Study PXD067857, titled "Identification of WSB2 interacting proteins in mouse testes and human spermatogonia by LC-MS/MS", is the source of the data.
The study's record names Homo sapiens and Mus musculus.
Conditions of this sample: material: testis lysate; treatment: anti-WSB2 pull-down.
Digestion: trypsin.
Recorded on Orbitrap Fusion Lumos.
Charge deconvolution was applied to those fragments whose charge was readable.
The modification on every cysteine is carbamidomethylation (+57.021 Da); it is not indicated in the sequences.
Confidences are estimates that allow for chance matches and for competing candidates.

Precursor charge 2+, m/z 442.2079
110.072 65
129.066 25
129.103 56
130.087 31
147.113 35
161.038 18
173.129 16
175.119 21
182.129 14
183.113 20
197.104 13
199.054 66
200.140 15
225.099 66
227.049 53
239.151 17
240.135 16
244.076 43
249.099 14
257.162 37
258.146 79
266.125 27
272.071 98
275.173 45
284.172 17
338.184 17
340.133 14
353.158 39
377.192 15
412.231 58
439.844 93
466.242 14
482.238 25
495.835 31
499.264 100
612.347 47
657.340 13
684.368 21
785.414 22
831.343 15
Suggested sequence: KECAGYR
Probability: 90%
Alternatives: -
Modified residues: only the fixed ones
Chemical formula: C36H58N12O12S
Precursor error: -0.6 ppm
Bonds covered: 4 of 6
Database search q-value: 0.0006
Source protein: Homologous-pairing protein 2 homolog (PSMC3IP, Q9P2W1)
Taxon: Homo sapiens
Observed mass: 882.401 Da
Order taken from the database: K1-E2, A4-G5
Peak identities:
  175.119 y1+
  338.184 y2+
  466.242 y4+
  258.146 b2+
  377.192 y3-H2O+
  240.135 b2-H2O+